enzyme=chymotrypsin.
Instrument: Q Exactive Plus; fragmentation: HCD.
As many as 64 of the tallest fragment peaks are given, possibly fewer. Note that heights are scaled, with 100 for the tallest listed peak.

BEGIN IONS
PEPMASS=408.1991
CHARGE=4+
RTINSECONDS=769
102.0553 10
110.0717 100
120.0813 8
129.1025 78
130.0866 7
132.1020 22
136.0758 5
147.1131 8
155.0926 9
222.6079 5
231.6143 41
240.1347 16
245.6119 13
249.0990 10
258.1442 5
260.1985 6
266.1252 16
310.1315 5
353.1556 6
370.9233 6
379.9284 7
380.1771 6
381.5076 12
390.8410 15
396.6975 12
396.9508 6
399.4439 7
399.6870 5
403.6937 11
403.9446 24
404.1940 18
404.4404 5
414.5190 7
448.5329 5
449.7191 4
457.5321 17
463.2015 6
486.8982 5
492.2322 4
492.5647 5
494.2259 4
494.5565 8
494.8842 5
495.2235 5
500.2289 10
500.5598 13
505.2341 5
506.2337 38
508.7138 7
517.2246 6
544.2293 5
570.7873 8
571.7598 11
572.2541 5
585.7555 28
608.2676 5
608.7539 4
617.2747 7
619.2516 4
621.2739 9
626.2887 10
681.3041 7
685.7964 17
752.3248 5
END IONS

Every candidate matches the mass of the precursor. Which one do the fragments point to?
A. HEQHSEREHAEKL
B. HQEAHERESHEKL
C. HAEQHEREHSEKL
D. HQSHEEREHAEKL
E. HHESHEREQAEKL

D, peptide HQSHEEREHAEKL. Matched fragment ions of the b and y series: 12 for A, 8 for B, 7 for C, 16 for D and 9 for E.

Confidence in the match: 99%
Assignments: 102.0553 imm. E, 110.0717 imm. H, 132.1020 y1, 240.1347 internal EK-H2O, 245.6119 b4(2+), 249.0990 b2-NH3, 258.1442 internal EK, 260.1985 y2, 266.1252 b2, 310.1315 b5(2+), 353.1556 b3, 390.8410 b9(3+), 403.6937 precursor-H2O(4+), 403.9446 precursor-NH3(4+), 404.1940 precursor-NH3(4+) 13C, 414.5190 b10(3+), 457.5321 b11(3+), 500.2289 b12(3+), 500.5598 b12(3+) 13C, 508.7138 b8-NH3(2+), 517.2246 b8(2+), 570.7873 y9(2+), 585.7555 b9(2+), 619.2516 b5, 621.2739 b10(2+), 685.7964 b11(2+)